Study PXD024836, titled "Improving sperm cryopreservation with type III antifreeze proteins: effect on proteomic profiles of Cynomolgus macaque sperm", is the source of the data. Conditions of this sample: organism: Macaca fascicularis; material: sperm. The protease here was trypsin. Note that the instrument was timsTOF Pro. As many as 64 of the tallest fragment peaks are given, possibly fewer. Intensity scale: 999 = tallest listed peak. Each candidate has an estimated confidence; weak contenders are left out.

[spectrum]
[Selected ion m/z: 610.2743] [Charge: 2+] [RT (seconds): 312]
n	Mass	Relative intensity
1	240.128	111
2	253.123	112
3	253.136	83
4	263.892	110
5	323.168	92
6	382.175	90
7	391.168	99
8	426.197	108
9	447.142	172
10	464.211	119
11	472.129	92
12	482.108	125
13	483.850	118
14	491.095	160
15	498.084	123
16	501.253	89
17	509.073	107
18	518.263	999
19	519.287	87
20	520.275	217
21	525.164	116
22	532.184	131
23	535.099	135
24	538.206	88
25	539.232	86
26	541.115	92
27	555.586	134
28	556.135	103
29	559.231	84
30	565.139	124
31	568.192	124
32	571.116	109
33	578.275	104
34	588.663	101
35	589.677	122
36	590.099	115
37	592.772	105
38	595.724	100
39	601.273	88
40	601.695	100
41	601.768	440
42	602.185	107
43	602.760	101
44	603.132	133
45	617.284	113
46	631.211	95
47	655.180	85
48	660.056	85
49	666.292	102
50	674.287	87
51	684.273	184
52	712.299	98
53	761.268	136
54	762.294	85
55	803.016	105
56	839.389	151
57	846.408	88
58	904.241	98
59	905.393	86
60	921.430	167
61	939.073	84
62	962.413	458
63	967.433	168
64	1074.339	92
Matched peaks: {"y5": 518.26, "y8": 905.39, "y9": 962.41, "b9": 967.43, "b4-H2O": 426.20, "b6-H2O": 684.27, "b7-H2O++": 391.17, "p-H2O++": 601.27, "p-NH3++": 601.77}
Interpretation: EKGEEEPPAPH
Probability correct: 0.65
Measured neutral mass: 1218.534 Da